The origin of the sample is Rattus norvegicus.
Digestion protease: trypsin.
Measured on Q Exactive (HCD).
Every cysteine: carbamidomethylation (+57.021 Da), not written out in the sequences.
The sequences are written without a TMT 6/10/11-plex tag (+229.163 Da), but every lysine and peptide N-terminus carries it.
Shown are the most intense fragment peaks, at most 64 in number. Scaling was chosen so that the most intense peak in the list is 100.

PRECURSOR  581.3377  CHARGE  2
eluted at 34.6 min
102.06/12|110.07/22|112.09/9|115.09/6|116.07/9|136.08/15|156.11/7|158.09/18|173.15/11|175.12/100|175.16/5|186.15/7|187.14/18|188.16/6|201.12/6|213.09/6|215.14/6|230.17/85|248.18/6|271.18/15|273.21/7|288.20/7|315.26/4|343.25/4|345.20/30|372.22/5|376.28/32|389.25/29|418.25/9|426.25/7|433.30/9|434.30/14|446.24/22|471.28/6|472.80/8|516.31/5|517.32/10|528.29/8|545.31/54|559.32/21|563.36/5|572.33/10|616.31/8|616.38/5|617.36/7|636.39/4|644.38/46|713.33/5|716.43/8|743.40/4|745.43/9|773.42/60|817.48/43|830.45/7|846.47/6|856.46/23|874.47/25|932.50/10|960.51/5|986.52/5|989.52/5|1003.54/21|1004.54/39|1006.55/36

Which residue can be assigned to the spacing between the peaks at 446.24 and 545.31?
The spacing comes out at 99.07. That corresponds to valine (V), residue mass 99.07.

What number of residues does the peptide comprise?
The peptide has 8 residues.

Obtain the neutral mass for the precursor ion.
Computed: 1160.661 Da. Method: (m/z − 1.00728) × 2.

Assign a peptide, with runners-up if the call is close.
- DTVVETIR | confident

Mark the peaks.
175.12 is y1; 288.20 is y2; 389.25 is y3; 617.36 is y5; 716.43 is y6; 817.48 is y7; 345.20 is b1; 446.24 is b2; 545.31 is b3; 644.38 is b4; 773.42 is b5; 874.47 is b6; 158.09 is y1-NH3; 271.18 is y2-NH3; 372.22 is y3-NH3; 856.46 is b6-H2O; 418.25 is a2; 517.32 is a3; 616.38 is a4; 745.43 is a5; 846.47 is a6; 572.33 is parent-H2O 2+; 187.14 is internal TI-CO; 201.12 is internal TV; 215.14 is internal TI; 102.06 is Imm-E; 112.09 is Imm-R-NH3; 230.17 is cleaved tag

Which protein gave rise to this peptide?
Murinoglobulin-2 (Mug2, Q6IE52), residues 702 to 709 (other genes whose proteins hold it: 1).

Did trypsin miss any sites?
Missed sites: 0.

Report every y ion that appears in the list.
y1, y2, y3, y5, y6 and y7.